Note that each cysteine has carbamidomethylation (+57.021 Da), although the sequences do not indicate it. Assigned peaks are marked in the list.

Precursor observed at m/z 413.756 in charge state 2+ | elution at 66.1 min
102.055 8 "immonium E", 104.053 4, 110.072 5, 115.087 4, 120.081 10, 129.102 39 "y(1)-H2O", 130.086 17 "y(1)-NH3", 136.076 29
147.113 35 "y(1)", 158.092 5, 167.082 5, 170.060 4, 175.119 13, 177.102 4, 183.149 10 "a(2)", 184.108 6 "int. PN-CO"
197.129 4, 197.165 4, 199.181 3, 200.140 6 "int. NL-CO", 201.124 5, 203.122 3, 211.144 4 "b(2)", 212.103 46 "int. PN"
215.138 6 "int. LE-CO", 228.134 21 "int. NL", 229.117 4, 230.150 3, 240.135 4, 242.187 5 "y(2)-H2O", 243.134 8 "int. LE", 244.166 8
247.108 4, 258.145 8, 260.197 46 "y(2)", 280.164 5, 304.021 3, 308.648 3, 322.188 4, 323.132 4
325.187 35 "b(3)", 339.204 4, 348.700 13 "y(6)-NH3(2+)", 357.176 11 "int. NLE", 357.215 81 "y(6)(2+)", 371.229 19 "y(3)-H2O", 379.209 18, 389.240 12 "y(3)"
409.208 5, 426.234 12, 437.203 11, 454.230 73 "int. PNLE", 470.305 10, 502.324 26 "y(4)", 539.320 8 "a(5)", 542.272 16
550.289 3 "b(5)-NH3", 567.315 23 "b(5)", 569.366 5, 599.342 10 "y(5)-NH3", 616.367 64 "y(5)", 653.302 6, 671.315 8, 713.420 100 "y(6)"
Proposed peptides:
  IPNLEIK [very strong, 99%]
Modifications: none; Share of listed intensity explained: 75%; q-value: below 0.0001; Neutral mass: 825.497 Da; Residues the ladder does not order: none

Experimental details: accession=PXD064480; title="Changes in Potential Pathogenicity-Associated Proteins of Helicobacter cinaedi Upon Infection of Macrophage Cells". Origin (species): Helicobacter cinaedi CCUG 18818 = ATCC BAA-847. Sample conditions: strain: ATCC BAA-847. The digestion used trypsin. Measured on Q Exactive HF.